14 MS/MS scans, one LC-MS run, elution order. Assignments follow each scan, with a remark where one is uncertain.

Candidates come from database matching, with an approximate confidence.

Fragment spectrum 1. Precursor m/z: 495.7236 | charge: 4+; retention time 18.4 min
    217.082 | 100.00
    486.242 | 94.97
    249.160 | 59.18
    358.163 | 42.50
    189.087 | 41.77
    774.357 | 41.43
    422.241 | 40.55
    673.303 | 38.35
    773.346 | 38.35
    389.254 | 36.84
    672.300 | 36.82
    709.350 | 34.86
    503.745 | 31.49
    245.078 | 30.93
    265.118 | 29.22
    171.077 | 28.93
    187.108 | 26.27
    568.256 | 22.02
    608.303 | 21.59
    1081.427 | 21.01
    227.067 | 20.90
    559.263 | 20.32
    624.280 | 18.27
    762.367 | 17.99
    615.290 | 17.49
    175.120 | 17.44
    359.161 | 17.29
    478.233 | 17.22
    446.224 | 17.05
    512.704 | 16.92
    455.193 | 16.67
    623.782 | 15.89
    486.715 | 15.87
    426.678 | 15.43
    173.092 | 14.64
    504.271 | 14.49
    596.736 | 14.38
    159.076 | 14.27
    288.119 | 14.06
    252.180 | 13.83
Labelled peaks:
| m/z | ion |
|---|---|
| 358.163 | b(3) |
| 389.254 | y(2) |
| 503.745 | y(8)++ |
| 568.256 | y(9)++ |
| 559.263 | y(9)-H2O++ |
| 624.280 | y(10)-NH3++ |
| 446.224 | y(7)++ |
| 623.782 | y(10)-H2O++ |
| 504.271 | y(3) |
Top hit: IEDVGSDEEDDSGKDK[+114.0429]K
How sure: 75%
Runners-up: IEDVGSDEEDDSGKDKK[+114.0429] (confidence 15%)

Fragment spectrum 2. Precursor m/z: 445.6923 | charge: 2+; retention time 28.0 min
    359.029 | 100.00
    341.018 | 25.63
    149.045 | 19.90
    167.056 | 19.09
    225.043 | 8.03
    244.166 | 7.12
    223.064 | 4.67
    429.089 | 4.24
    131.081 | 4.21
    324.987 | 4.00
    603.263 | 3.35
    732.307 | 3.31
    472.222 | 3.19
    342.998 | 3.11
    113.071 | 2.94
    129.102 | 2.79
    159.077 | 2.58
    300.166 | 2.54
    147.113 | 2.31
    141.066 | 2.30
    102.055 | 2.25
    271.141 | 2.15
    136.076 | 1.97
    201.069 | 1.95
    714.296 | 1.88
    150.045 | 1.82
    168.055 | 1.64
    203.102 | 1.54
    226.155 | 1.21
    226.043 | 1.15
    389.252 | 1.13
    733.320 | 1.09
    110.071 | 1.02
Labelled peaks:
| m/z | ion |
|---|---|
| 244.166 | y(2) |
| 131.081 | a(2) |
| 603.263 | y(4) |
| 732.307 | y(5) |
| 472.222 | y(3) |
| 129.102 | y(1)-H2O |
| 159.077 | b(2) |
| 147.113 | y(1) |
| 141.066 | b(2)-H2O |
| 102.055 | imm(E) |
| 714.296 | y(5)-H2O |
| 226.155 | y(2)-H2O |
Top hit: GTEMC[+125.0477]PK
How sure: 90%

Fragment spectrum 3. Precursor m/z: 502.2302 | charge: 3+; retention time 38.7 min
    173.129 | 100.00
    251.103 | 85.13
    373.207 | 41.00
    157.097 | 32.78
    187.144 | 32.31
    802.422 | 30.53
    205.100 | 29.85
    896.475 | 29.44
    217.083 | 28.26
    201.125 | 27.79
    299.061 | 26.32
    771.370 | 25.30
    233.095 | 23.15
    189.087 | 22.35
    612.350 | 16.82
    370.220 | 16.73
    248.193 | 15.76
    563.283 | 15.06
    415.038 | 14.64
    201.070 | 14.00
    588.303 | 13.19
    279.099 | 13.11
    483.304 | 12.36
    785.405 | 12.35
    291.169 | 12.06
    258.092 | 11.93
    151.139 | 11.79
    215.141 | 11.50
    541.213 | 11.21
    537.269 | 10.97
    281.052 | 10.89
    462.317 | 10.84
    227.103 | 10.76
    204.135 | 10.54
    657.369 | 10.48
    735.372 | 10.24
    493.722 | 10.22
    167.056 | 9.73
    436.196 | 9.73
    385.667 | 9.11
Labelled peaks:
| m/z | ion |
|---|---|
| 373.207 | y(3) |
| 588.303 | y(5) |
| 541.213 | b(4) |
| 735.372 | y(6) |
| 436.196 | y(11)+++ |
Top hit: TPC[+125.0477]NAGTFSQPEK
How sure: 90%

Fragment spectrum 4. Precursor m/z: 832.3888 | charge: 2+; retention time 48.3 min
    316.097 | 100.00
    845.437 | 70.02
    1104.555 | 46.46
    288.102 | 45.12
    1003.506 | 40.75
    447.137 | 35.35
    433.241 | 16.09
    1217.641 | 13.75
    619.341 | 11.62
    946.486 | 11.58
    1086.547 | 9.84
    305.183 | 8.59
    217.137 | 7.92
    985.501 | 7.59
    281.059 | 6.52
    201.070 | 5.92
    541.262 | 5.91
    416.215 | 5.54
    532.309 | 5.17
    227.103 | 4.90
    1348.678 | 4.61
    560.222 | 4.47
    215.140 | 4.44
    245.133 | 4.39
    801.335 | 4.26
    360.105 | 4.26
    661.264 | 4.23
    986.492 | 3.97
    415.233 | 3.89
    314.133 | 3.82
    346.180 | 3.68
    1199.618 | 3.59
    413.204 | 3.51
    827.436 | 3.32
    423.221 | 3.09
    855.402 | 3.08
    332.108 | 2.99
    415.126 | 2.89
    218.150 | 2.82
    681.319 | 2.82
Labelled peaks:
| m/z | ion |
|---|---|
| 316.097 | b(2) |
| 845.437 | y(8) |
| 1104.555 | y(11) |
| 288.102 | a(2) |
| 1003.506 | y(10) |
| 447.137 | b(3) |
| 433.241 | y(4) |
| 1217.641 | y(12) |
| 619.341 | y(6) |
| 946.486 | y(9) |
| 1086.547 | y(11)-H2O |
| 305.183 | y(3) |
| 217.137 | ML-CO internal |
| 985.501 | y(10)-H2O |
| 541.262 | PESVQ internal |
| 416.215 | y(4)-NH3 |
| 532.309 | y(5) |
| 227.103 | PE internal |
| 1348.678 | y(13) |
| 560.222 | b(4) |
| 215.140 | LT internal |
| 245.133 | ML internal |
| 801.335 | b(7)-H2O |
| 360.105 | C[+125.0477]M internal |
| 661.264 | b(5) |
| 415.233 | y(4)-H2O |
| 314.133 | PES internal |
| 346.180 | MLT internal |
| 1199.618 | y(12)-H2O |
| 413.204 | PESV internal |
| 423.221 | y(8)++ |
| 332.108 | C[+125.0477]M-CO internal |
| 218.150 | y(2) |
Top hit: SC[+125.0477]MLTGTPESVQSAK
How sure: 90%

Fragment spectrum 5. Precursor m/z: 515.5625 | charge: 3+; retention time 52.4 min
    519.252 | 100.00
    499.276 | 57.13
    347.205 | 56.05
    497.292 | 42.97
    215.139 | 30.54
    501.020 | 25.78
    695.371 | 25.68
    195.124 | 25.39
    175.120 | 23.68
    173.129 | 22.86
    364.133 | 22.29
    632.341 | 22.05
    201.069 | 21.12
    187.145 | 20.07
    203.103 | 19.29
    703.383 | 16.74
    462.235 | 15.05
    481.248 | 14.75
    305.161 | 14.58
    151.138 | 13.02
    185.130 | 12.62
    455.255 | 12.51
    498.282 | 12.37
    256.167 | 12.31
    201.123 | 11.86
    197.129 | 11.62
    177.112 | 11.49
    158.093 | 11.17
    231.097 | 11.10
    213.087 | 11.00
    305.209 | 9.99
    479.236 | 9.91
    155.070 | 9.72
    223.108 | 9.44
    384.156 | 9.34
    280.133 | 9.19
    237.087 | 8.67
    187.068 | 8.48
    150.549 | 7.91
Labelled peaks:
| m/z | ion |
|---|---|
| 519.252 | y(5) |
| 347.205 | y(3) |
| 175.120 | y(1) |
| 632.341 | y(6) |
| 203.103 | a(2) |
| 703.383 | y(7) |
| 462.235 | y(4) |
| 158.093 | y(1)-NH3 |
| 231.097 | b(2) |
| 213.087 | b(2)-H2O |
| 223.108 | y(4)-NH3++ |
| 384.156 | YGY internal |
Top hit: TEC[+125.0477]YGYALGDATR
How sure: 90%

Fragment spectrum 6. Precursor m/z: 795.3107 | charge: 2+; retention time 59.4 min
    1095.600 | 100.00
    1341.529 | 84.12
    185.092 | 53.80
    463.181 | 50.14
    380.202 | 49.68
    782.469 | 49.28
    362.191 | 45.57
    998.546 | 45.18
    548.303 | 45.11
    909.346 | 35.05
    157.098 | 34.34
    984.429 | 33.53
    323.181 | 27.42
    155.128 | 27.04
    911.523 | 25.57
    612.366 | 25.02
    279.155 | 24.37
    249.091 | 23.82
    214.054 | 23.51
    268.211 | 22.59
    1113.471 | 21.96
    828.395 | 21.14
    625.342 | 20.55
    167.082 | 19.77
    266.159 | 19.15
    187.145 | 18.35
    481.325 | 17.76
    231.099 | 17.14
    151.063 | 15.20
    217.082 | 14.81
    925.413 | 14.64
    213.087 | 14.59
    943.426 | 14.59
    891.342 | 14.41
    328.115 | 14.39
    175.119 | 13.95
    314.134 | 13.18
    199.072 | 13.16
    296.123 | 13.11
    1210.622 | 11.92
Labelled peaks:
| m/z | ion |
|---|---|
| 1341.529 | y(9) |
| 185.092 | b(2)-CH4SO |
| 984.429 | y(7) |
| 249.091 | b(2) |
| 1113.471 | y(8) |
| 175.119 | y(1) |
Top hit: TM[+15.9949]C[+125.0477]EC[+125.0477]MSSYLR
How sure: 90%

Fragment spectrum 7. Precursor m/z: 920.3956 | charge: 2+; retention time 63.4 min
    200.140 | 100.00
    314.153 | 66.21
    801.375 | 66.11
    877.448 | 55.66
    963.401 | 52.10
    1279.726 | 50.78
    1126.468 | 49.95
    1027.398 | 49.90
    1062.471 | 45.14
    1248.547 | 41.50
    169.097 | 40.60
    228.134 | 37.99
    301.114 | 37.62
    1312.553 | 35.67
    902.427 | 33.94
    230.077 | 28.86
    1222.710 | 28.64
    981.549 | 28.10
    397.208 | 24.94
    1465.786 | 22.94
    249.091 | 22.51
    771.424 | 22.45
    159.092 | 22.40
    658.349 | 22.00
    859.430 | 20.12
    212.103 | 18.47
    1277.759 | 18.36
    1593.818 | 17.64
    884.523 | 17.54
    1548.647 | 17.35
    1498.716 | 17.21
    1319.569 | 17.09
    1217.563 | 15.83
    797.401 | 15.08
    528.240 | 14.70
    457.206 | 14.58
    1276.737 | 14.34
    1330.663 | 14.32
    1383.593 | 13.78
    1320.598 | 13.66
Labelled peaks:
| m/z | ion |
|---|---|
| 200.140 | a(2) |
| 963.401 | y(7)-CH4SO |
| 1126.468 | y(8) |
| 1027.398 | y(7) |
| 1062.471 | y(8)-CH4SO |
| 1248.547 | y(9)-CH4SO |
| 228.134 | b(2) |
| 301.114 | NDA internal |
| 1312.553 | y(9) |
| 159.092 | imm(W) |
| 1548.647 | y(12)-CH4SO |
| 528.240 | b(5) |
| 457.206 | b(4) |
| 1383.593 | y(10) |
Top hit: NINDAWVC[+125.0477]TNDM[+15.9949]FR
How sure: 90%

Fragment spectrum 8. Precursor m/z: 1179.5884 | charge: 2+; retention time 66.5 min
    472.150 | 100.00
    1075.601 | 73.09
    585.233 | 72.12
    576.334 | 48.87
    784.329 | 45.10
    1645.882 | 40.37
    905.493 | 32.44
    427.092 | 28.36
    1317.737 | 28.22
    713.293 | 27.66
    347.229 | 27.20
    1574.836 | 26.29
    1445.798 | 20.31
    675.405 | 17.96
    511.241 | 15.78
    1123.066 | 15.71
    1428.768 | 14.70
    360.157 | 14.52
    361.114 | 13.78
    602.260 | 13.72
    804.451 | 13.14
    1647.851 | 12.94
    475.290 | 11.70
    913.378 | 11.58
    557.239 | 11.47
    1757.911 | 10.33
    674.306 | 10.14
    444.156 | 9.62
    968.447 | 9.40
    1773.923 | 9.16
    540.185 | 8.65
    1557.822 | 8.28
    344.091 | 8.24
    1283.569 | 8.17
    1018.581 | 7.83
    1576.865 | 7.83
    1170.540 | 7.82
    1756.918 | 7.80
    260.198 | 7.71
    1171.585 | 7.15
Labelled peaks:
| m/z | ion |
|---|---|
| 472.150 | b(3) |
| 1075.601 | y(10) |
| 585.233 | b(4) |
| 576.334 | y(5) |
| 784.329 | b(6) |
| 1645.882 | y(14) |
| 905.493 | y(8) |
| 1317.737 | y(11) |
| 713.293 | b(5) |
| 347.229 | y(3) |
| 1574.836 | y(13) |
| 1445.798 | y(12) |
| 675.405 | y(6) |
| 1428.768 | y(12)-NH3 |
| 804.451 | y(7) |
| 475.290 | y(4) |
| 913.378 | b(7) |
| 557.239 | a(4) |
| 1757.911 | y(15)-NH3 M+1 |
| 444.156 | a(3) |
| 1773.923 | y(15) |
| 1557.822 | y(13)-NH3 |
| 344.091 | b(2) |
| 1283.569 | b(9) |
| 1018.581 | y(9) |
| 1756.918 | y(15)-NH3 |
| 260.198 | y(2) |
Top hit: C[+125.0477]DQLQAEQK[+114.0429]GLTEVTQSLK
How sure: 90%

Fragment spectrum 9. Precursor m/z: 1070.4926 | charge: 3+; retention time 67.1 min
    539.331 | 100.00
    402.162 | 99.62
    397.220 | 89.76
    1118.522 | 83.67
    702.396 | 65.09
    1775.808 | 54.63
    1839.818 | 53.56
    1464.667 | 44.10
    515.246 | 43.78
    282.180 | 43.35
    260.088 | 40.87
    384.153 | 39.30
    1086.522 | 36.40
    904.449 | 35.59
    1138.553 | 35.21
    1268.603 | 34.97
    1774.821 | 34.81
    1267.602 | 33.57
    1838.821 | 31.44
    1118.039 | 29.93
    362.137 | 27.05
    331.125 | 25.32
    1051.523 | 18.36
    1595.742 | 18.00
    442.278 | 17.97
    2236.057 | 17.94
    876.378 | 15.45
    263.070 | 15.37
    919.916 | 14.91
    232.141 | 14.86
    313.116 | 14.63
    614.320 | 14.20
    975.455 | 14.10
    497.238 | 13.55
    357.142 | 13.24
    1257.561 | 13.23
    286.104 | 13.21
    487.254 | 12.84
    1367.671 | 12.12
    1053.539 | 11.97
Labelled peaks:
| m/z | ion |
|---|---|
| 539.331 | y(5) |
| 402.162 | b(5) |
| 397.220 | PGK[+114.0429] internal |
| 702.396 | y(6) |
| 1839.818 | y(15) M+1 |
| 515.246 | b(6) |
| 260.088 | b(3) |
| 384.153 | b(5)-H2O |
| 904.449 | y(8) |
| 1138.553 | y(10) |
| 1268.603 | y(11) M+1 |
| 1774.821 | y(15)-CH4SO |
| 1267.602 | y(11) |
| 1838.821 | y(15) |
| 362.137 | VDM[+15.9949] internal |
| 331.125 | b(4) |
| 1051.523 | y(9) |
| 442.278 | y(4) |
| 876.378 | b(9) |
| 263.070 | DM[+15.9949] internal |
| 919.916 | y(15)++ |
| 232.141 | y(2) |
| 313.116 | b(4)-H2O |
| 614.320 | b(7) |
| 975.455 | b(10) |
| 497.238 | b(6)-H2O |
| 487.254 | a(6) |
Top hit: SGDAAIVDM[+15.9949]VPGK[+114.0429]PM[+15.9949]C[+125.0477]VESFSDYPPLGR
How sure: 90%

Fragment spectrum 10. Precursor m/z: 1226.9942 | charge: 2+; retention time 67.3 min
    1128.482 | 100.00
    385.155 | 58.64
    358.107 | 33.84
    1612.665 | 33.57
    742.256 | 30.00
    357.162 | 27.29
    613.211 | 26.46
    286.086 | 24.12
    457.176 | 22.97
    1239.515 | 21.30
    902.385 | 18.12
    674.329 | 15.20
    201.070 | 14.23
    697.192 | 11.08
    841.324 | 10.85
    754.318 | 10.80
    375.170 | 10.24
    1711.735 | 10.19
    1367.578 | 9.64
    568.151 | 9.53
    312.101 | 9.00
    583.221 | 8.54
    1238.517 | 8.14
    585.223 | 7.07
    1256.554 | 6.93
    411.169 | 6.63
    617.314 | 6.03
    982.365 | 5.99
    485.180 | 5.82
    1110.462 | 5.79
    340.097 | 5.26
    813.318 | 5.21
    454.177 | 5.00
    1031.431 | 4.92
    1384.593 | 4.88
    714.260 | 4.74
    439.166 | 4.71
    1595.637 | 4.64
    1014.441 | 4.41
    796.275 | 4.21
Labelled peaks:
| m/z | ion |
|---|---|
| 1128.482 | y(7) |
| 385.155 | b(3) |
| 358.107 | C[+125.0477]E internal |
| 1612.665 | y(10) |
| 742.256 | b(5) |
| 357.162 | a(3) |
| 613.211 | b(4) |
| 286.086 | b(2) |
| 457.176 | VC[+125.0477]E internal |
| 1239.515 | y(8)-NH3 |
| 902.385 | y(5) |
| 674.329 | y(4) |
| 201.070 | a(1) |
| 841.324 | b(6) |
| 754.318 | PEC[+125.0477]GK[+114.0429] internal |
| 375.170 | y(2) |
| 1711.735 | y(11) |
| 1367.578 | y(9)-NH3 |
| 583.221 | QPEC[+125.0477] internal |
| 617.314 | y(3) |
| 485.180 | C[+125.0477]QQ internal |
| 340.097 | C[+125.0477]E-H2O internal |
| 1031.431 | y(6) |
| 1384.593 | y(9) |
| 714.260 | a(5) |
| 439.166 | VC[+125.0477]E-H2O internal |
| 1595.637 | y(10)-NH3 |
Top hit: C[+125.0477]GVC[+125.0477]EVC[+125.0477]QQPEC[+125.0477]GK[+114.0429]C[+125.0477]K
How sure: 90%

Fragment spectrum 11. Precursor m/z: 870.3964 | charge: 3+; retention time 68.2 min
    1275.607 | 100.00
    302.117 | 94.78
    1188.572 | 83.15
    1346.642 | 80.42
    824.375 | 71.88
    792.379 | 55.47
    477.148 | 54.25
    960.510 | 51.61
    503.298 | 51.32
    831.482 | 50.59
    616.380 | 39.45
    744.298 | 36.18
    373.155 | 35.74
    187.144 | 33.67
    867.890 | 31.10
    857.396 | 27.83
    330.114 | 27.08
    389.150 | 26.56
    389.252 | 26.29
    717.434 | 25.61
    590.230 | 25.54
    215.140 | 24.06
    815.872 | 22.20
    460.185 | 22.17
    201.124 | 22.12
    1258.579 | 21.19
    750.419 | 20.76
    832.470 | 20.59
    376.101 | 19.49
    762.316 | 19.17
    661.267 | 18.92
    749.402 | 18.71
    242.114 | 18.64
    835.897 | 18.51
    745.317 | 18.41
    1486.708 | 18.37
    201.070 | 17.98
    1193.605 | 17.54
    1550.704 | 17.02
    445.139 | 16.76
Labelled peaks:
| m/z | ion |
|---|---|
| 1275.607 | y(10) |
| 302.117 | a(2) |
| 1188.572 | y(9) |
| 1346.642 | y(11) |
| 824.375 | y(14)++ |
| 792.379 | y(14)-CH4SO++ |
| 477.148 | b(3) |
| 960.510 | y(8) |
| 503.298 | y(4) |
| 831.482 | y(7) |
| 616.380 | y(5) |
| 744.298 | b(6)-H2O |
| 373.155 | PGM[+15.9949]A internal |
| 187.144 | TI-CO internal |
| 867.890 | y(15)++ |
| 857.396 | b(7)-H2O |
| 330.114 | b(2) |
| 389.150 | SPGM[+15.9949] internal |
| 389.252 | y(3) |
| 717.434 | y(6) |
| 590.230 | b(4) |
| 215.140 | TI internal |
| 815.872 | y(14)-NH3++ |
| 460.185 | PGM[+15.9949]AS internal |
| 201.124 | IS internal |
| 1258.579 | y(10)-NH3 |
| 376.101 | C[+125.0477]M[+15.9949] internal |
| 762.316 | b(6) |
| 661.267 | b(5) |
| 242.114 | SPG internal |
| 835.897 | y(15)-CH4SO++ |
| 1486.708 | y(13)-CH4SO |
| 1550.704 | y(13) |
| 445.139 | SC[+125.0477]E internal |
Top hit: TC[+125.0477]M[+15.9949]IATISPGM[+15.9949]ASC[+125.0477]ENTLNTLR
How sure: 90%

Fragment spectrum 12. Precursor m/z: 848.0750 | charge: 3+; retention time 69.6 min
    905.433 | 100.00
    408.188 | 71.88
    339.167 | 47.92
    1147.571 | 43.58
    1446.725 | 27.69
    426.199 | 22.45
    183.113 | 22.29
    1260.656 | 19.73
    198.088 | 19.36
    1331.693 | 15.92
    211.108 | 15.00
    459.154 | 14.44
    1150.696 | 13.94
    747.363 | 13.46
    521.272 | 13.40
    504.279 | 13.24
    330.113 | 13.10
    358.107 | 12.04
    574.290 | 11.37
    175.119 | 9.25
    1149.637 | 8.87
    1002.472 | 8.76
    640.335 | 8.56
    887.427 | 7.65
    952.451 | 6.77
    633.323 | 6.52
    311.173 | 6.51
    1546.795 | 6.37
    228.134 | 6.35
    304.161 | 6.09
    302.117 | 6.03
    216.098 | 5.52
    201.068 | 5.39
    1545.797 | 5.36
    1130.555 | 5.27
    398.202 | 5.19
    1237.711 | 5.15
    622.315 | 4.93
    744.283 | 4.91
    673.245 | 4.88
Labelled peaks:
| m/z | ion |
|---|---|
| 905.433 | y(8) |
| 408.188 | b(4)-H2O |
| 339.167 | b(3) |
| 1147.571 | y(9) |
| 1446.725 | y(12) |
| 426.199 | b(4) |
| 183.113 | a(2) |
| 1260.656 | y(10) |
| 198.088 | QS-H2O internal |
| 1331.693 | y(11) |
| 211.108 | b(2) |
| 459.154 | TC[+125.0477]E internal |
| 747.363 | y(6) |
| 521.272 | b(5)-H2O |
| 504.279 | y(4) |
| 330.113 | TC[+125.0477] internal |
| 358.107 | C[+125.0477]E internal |
| 574.290 | y(9)++ |
| 175.119 | y(1) |
| 1002.472 | y(16)++ |
| 640.335 | b(6) |
| 887.427 | y(8)-H2O |
| 633.323 | y(5) |
| 311.173 | a(3) |
| 1546.795 | y(13) M+1 |
| 228.134 | VQ internal |
| 304.161 | y(2) |
| 302.117 | TC[+125.0477]-CO internal |
| 216.098 | QS internal |
| 1545.797 | y(13) |
| 1130.555 | y(9)-NH3 |
| 398.202 | a(4) |
| 622.315 | b(6)-H2O |
Top hit: [-17.0265]-QVQSLTC[+125.0477]EVDALK[+114.0429]GTNESLER
How sure: 90%

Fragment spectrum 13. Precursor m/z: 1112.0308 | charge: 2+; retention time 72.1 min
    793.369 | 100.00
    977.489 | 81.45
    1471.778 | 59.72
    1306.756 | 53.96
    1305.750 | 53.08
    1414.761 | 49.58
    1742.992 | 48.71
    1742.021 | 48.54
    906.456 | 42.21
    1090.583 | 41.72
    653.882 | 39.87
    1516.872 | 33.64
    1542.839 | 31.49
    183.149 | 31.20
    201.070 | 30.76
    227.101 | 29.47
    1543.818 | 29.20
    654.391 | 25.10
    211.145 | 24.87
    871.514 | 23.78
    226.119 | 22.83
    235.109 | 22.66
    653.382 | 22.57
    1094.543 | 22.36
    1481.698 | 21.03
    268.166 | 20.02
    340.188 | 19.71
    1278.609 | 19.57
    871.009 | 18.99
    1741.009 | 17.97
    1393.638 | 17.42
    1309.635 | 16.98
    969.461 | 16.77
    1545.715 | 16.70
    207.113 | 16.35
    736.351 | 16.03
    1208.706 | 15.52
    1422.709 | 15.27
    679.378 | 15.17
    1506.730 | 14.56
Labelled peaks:
| m/z | ion |
|---|---|
| 793.369 | y(8) |
| 977.489 | y(10) |
| 1471.778 | y(15) |
| 1414.761 | y(14) |
| 906.456 | y(9) |
| 1090.583 | y(11) |
| 1542.839 | y(16) |
| 226.119 | AGP internal |
| 235.109 | b(2) |
| 207.113 | a(2) |
| 736.351 | y(7) |
Top hit: SFC[+125.0477]SMAGPNLIAIGSSESAQK
How sure: 90%
Probably co-isolated: GIPLATGDTSPEPELLPGAPLPPPKEVINGNIK, charge 3, m/z 1111.28; its peaks: b(3) 268.166, y(11) 1208.706, y(12) 1305.750, y(17) 1741.009

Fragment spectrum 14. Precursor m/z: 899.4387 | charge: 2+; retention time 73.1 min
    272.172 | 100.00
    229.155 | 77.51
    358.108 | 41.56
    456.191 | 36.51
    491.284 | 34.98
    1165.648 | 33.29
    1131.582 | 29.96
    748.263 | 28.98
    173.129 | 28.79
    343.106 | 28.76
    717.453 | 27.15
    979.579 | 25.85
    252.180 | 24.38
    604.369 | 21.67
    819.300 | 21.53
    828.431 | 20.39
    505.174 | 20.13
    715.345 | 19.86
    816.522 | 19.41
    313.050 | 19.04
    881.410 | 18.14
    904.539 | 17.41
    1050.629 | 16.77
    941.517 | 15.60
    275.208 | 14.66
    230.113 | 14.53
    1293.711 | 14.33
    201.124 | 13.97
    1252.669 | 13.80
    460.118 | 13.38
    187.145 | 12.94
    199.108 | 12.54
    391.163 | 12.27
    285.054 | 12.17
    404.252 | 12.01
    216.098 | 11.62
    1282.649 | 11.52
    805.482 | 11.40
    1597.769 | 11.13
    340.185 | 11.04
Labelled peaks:
| m/z | ion |
|---|---|
| 358.108 | b(2) |
| 491.284 | y(4) |
| 1165.648 | y(10) |
| 748.263 | b(5) |
| 717.453 | y(6) |
| 979.579 | y(8) |
| 604.369 | y(5) |
| 819.300 | b(6) |
| 505.174 | b(3) |
| 816.522 | y(7) |
| 1050.629 | y(9) |
| 275.208 | y(2) |
| 1293.711 | y(11) |
| 391.163 | FQD internal |
| 404.252 | y(3) |
Top hit: C[+125.0477]EFQDAYVLLSEKK
How sure: 90%

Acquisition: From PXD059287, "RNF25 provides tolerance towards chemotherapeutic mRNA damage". The origin of the sample is Homo sapiens. The study asks how cells tolerate RNA damage caused by the chemotherapeutic nucleoside analogue azacytidine, and identifies RNF25 as a resistance factor and GCN1/GCN2 as mediators of the integrated stress response. Triple-SILAC-labelled HAP1 cells of different genotypes (control AAVS, RNF25, GCN1 or GCN2 knockout) were treated with cytidine or azacytidine for 4 hours. Labels were pooled, and ubiquitylome (diGly) and phosphoproteome enrichments were analysed. Recorded for this sample: strain: HAP1; material: cells; dose: 5 µM; time: 4 hours; extract: diGly (ubiquitin remnant) peptide enrichment. Digest: trypsin. Peptides were fragmented with HCD and the spectra were recorded on Q Exactive Plus.